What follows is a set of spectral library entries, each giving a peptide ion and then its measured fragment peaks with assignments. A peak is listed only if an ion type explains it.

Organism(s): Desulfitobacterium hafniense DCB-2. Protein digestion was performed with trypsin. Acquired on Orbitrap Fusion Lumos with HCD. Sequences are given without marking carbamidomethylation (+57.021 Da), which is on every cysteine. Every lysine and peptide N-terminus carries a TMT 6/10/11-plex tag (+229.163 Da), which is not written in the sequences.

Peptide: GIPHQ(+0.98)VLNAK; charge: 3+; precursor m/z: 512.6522
110.07 27 imm. H
201.12 4 Q(+0.98)V-CO internal
207.13 3 PH-CO internal
229.12 3 Q(+0.98)V internal
230.17 21 tag ion
235.12 7 PH internal
267.11 2 HQ(+0.98) internal
287.19 7 b1
317.70 68 b4^2
364.16 3 PHQ(+0.98) internal
372.28 13 a2
376.28 21 y1
382.22 74 b5^2
400.28 100 b2
431.76 12 b6^2
447.32 22 y2
497.33 24 b3
544.33 6 y3-NH3
561.36 44 y3
572.33 6 b9-NH3^2
606.40 5 a4
634.39 14 b4
657.42 3 y4-NH3
674.44 35 y4
735.44 2 a5
763.43 5 b5
773.51 15 y5
862.50 1 b6
885.54 2 y6-NH3
902.56 6 y6
Confidence in the match: 0.99